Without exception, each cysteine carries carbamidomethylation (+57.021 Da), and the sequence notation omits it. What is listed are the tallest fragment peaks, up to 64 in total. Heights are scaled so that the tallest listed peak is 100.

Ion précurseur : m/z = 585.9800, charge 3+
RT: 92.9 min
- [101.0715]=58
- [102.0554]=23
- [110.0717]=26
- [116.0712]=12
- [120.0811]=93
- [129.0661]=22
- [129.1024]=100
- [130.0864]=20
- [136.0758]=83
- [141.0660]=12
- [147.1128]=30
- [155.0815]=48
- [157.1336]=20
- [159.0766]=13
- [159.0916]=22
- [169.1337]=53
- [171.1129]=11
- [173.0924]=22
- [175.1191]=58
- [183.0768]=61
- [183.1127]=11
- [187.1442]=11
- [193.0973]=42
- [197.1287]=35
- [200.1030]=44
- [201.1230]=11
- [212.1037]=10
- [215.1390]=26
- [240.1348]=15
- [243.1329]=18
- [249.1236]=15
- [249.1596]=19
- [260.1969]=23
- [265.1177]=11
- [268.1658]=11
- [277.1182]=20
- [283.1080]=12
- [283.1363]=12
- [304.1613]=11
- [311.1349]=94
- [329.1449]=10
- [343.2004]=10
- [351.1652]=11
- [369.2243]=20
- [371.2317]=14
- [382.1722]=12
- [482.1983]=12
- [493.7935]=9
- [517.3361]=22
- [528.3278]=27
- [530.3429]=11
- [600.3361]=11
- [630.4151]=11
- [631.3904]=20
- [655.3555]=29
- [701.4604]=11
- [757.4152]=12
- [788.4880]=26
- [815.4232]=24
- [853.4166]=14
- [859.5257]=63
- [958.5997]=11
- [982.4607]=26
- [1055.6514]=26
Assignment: EAQAQGDPVASAIKELK with an M+1 precursor
Conf.: 90%
Cleavages seen: 10 of 16
From protein: Ribosome quality control complex subunit NEMF (NEMF, O60524)
Protein's organism: Homo sapiens
Observed mass: 1754.918 Da (M+1 peak)
What each peak is: 147.1128 -> y1, 260.1969 -> y2, 517.3361 -> y4, 630.4151 -> y5, 701.4604 -> y6, 788.4880 -> y7, 859.5257 -> y8, 958.5997 -> y9, 1055.6514 -> y10, 528.3278 -> y10 2+, 329.1449 -> b3, 129.1024 -> y1-H2O, 130.0864 -> y1-NH3, 371.2317 -> y3-H2O, 183.0768 -> b2-H2O, 311.1349 -> b3-H2O, 382.1722 -> b4-H2O, 102.0554 -> a1, 173.0924 -> a2, 268.1658 -> PVA internal, 343.2004 -> ASAI internal, 101.0715 -> immonium Q

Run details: Organism of origin: Homo sapiens. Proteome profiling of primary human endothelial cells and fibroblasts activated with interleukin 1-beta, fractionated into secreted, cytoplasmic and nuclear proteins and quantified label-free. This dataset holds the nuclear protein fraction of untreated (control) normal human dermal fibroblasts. Recorded for this sample: material: primary fibroblasts; treatment: untreated control; extract: nuclear protein fraction; method: LC-MS/MS Q Exactive, data-dependent, label-free. The digest was prepared with trypsin. Which fragmentation method? HCD.